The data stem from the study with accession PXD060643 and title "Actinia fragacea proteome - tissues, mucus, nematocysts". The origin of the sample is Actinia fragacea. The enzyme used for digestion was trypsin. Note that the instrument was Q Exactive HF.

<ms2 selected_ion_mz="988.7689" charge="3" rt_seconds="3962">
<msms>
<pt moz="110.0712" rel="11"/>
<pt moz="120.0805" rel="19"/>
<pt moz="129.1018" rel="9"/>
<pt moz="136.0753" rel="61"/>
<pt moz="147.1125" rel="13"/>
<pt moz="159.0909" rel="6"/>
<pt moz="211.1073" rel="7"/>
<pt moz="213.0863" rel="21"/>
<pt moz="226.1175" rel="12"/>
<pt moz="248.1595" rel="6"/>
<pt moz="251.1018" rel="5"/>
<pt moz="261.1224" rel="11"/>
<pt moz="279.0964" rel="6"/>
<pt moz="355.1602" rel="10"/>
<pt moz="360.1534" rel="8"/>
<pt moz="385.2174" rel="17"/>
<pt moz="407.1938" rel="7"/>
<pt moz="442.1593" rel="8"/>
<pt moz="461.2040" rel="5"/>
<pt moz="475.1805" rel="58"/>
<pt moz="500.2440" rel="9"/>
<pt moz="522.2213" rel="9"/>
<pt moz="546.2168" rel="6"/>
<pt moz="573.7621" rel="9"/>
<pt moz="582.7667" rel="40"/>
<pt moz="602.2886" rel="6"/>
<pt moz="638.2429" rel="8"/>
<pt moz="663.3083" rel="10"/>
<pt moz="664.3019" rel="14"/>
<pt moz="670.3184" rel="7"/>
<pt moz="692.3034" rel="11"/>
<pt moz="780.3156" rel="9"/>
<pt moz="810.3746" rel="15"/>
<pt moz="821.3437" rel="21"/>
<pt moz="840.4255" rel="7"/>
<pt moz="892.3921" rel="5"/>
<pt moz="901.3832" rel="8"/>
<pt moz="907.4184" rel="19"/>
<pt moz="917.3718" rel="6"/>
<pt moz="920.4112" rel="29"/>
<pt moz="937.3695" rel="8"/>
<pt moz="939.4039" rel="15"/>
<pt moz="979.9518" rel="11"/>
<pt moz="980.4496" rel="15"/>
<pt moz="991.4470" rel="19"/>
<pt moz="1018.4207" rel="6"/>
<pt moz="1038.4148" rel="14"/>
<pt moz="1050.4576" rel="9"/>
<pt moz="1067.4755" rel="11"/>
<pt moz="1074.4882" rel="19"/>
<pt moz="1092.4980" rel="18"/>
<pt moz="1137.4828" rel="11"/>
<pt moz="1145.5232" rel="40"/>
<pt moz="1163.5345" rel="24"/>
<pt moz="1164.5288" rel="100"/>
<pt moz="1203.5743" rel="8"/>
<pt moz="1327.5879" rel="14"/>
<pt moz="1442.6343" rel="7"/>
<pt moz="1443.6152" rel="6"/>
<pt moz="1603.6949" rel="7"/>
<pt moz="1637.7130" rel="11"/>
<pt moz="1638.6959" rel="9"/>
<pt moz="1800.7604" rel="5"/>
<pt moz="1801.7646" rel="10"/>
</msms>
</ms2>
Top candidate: YDYIHEVATAPDFDYPQEFYDHTK, 0.99
Modifications: none | Chemical formula: C138H182N30O44 | Error: -2.6 ppm | Intensity explained: 79% | Bonds covered: 17 of 23 | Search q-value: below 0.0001 | Order taken from the database: Y1-D2, I4-H5, P11-D14, Q17-E18
Fragment ions: immonium H (110.0712), immonium F (120.0805), y1-H2O (129.1018), immonium Y (136.0753), y1 (147.1125), internal PD (213.0863), internal PQ (226.1175), y2 (248.1595), a2 (251.1018), internal YP (261.1224), b2 (279.0964), internal PQE (355.1602), internal PDF (360.1534), y3 (385.2174), b3 (442.1593), y7-H2O^2 (461.2040), internal PDFD (475.1805), y4 (500.2440), y9-H2O^2 (573.7621), y9^2 (582.7667), internal PDFDY (638.2429), y5 (663.3083), y10^2 (664.3019), b5 (692.3034), internal PQEFYD (780.3156), y6 (810.3746), b6 (821.3437), y14^2 (901.3832), b7 (920.4112), b8 (991.4470), y8-NH3 (1050.4576), y8 (1067.4755), b9-H2O (1074.4882), b9 (1092.4980), b10-H2O (1145.5232), b10 (1163.5345), y9 (1164.5288), y10 (1327.5879), b14 (1637.7130), b15 (1800.7604), y14 (1801.7646)